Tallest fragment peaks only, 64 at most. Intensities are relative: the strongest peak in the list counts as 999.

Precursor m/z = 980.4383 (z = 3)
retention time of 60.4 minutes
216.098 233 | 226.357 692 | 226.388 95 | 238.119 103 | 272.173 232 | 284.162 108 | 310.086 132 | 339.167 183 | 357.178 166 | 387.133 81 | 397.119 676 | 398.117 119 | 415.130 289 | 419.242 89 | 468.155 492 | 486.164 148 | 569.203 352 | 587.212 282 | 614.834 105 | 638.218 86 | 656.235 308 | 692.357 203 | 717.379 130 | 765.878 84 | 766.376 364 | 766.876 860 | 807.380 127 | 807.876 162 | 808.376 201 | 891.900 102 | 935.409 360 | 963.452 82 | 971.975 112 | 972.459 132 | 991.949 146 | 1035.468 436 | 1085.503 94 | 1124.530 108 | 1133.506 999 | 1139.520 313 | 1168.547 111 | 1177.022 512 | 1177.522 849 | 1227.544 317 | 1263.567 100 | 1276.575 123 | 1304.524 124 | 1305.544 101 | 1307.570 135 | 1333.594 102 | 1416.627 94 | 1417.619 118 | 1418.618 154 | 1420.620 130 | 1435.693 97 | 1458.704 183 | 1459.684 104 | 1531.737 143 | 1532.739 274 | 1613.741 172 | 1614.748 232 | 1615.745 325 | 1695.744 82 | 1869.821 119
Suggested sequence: C[+39.9949]SPSATSPVSLSSSSTSGHGSTSDC[+57.0215]LFPR
Conf.: 0.40
Runners-up: something unlisted (0.60)
Observed mass: 2938.293 Da
Annotated peaks: y2 +PR at 272.173; y3 +F at 419.242; y5 +C[+57.0215]L at 692.357; y6 +D at 807.380; y10 at 1139.520; y11 +H at 1276.575; y12 +G at 1333.594; y13 +S at 1420.620; y16 +SST at 1695.744; y17^2 +S at 891.900; y18 +S at 1869.821; y18^2 at 935.409; y19^2 +L at 991.949; y20^2 +S at 1035.468; y22^2 +PV at 1133.506; y23^2 +S at 1177.022; b4 at 415.130; b5 +A at 486.164; b6 +T at 587.212; b15 at 1418.618; y22-H2O^2 at 1124.530; y23-NH3^2 at 1168.547; b3-H2O at 310.086; b4-H2O at 397.119; b5-H2O at 468.155; b6-H2O at 569.203; b7-H2O at 656.235; a4 at 387.133; SPV internal at 284.162; PSAT internal at 357.178; y23^2 iso1 at 1177.522

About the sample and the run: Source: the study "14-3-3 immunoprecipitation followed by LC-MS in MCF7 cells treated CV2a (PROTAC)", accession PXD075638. The sample is from Homo sapiens. Recorded for this sample: strain: MCF7; material: cells; extract: pan-14-3-3 immunoprecipitation. The digest was prepared with trypsin. Tandem mass spectra were obtained on Orbitrap Exploris 480 by means of HCD fragmentation.